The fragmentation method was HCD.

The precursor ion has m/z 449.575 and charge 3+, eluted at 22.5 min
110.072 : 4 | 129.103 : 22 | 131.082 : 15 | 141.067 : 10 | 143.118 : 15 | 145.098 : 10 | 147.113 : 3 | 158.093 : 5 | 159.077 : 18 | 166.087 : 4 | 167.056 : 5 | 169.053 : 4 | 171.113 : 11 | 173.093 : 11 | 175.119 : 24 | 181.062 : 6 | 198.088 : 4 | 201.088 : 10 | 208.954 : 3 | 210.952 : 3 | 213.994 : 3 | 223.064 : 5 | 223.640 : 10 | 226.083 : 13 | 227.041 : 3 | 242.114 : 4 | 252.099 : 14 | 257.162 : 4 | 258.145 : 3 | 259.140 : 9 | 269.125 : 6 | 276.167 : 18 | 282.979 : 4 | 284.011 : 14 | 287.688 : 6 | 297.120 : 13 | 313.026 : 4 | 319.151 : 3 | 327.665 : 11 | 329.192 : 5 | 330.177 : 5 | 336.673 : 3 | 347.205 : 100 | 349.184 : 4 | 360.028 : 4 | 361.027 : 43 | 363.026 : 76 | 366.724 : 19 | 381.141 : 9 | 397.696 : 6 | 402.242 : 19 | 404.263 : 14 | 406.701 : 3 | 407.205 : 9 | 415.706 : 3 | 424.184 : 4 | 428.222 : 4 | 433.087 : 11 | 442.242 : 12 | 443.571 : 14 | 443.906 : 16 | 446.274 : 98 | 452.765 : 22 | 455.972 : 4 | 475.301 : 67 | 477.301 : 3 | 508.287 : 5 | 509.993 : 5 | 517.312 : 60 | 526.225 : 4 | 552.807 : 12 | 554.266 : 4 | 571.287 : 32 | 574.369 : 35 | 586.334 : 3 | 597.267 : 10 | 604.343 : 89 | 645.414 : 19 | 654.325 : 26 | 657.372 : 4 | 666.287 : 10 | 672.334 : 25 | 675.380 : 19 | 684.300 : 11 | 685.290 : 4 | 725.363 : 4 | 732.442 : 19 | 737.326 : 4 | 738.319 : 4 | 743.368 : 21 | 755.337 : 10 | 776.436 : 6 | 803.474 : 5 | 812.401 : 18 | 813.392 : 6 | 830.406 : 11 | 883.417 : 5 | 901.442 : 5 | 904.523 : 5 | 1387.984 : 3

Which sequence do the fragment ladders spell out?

Given a precursor m/z of 449.575 and a charge of 3+, the neutral mass equals 1345.703 Da.

y series, read from the C-terminus, starting from water plus a proton (19.018):
y1 175.119: +156.101 = R
y2 276.167: +101.048 = T
y3 347.205: +71.038 = A
y4 446.274: +99.069 = V
y5 517.312: +71.038 = A
y6 604.343: +87.031 = S
y7 675.380: +71.037 = A
y8 776.436: +101.056 = T
Subtract the last y ion from the whole peptide (MH+): 570.27 = an unresolved gap

The b ladder begins at 1.007 (a proton) and is read from the N-terminus:
b2 257.162: +256.155 = a gap that could be K + Q
b4 442.242: +185.080 = a gap that could be A + N, or G + Q
b5 571.287: +129.045 = E
b6 672.334: +101.047 = T
b7 743.368: +71.034 = A
b8 830.406: +87.038 = S
b9 901.442: +71.036 = A

That gives {256.155}{185.080}ETASAVATR; these steps do not settle the rest.

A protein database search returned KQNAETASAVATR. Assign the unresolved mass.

- KQ: calculated 256.154, observed 256.155
- NA: calculated 185.080, observed 185.080
The whole peptide comes to 1345.695 Da, against 1345.703 measured.

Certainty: very high
Peak assignments:
- 175.119: y1
- 276.167: y2
- 347.205: y3
- 446.274: y4
- 223.640: y4²⁺
- 517.312: y5
- 604.343: y6
- 675.380: y7
- 776.436: y8
- 257.162: b2
- 442.242: b4
- 571.287: b5
- 672.334: b6
- 336.673: b6²⁺
- 743.368: b7
- 830.406: b8
- 415.706: b8²⁺
- 901.442: b9
- 158.093: y1-NH3
- 259.140: y2-NH3
- 329.192: y3-H2O
- 330.177: y3-NH3
- 586.334: y6-H2O
- 657.372: y7-H2O
- 654.325: b6-H2O
- 327.665: b6-H2O²⁺
- 725.363: b7-H2O
- 812.401: b8-H2O
- 406.701: b8-H2O²⁺
- 443.571: precursor-H2O³⁺
- 131.082: internal AS-CO
- 141.067: internal AS-H2O
- 143.118: internal AV-CO
- 145.098: internal TA-CO
- 159.077: internal AS
- 171.113: internal AV
- 173.093: internal TA
- 201.088: internal AE
- 258.145: internal SAV
- 443.906: precursor-H2O³⁺ iso1